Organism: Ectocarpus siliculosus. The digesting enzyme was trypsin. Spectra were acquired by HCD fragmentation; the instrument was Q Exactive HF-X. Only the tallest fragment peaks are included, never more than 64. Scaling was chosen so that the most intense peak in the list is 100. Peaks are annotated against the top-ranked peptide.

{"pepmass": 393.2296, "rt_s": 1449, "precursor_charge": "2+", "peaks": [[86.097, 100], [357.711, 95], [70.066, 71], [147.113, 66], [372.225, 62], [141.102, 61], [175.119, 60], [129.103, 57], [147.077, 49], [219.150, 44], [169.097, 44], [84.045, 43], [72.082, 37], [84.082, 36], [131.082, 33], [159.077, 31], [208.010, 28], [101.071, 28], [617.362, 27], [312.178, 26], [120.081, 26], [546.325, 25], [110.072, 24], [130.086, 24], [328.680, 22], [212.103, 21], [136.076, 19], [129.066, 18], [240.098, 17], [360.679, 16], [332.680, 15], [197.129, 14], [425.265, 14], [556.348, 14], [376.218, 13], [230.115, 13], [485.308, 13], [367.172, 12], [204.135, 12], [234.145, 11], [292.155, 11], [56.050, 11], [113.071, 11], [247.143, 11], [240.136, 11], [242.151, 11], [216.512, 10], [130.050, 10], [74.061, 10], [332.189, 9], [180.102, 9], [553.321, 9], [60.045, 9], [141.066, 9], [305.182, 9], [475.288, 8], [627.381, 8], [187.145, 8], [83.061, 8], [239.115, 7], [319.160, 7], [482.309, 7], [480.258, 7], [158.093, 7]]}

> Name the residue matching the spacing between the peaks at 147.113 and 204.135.
The gap is 57.022, which matches glycine (G), residue mass 57.021.

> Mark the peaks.
imm S (60.045); imm P (70.066); imm K-17 (84.082); imm L/I (86.097); y1-18 (129.103); y1-17 (130.086); a2 (131.082); b2-18 (141.066); y1 (147.113); b2 (159.077); y2 (204.135); b3-18 (212.103); b3 (230.115); y8^2+ (357.711); y4 (372.225); y5 (485.308); y6 (556.348); y7 (627.381)

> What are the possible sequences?
ASAALPAGK
Estimated confidence: very strong

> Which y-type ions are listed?
y1, y2, y4, y5, y6, y7 and y8.

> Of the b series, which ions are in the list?
b2 and b3.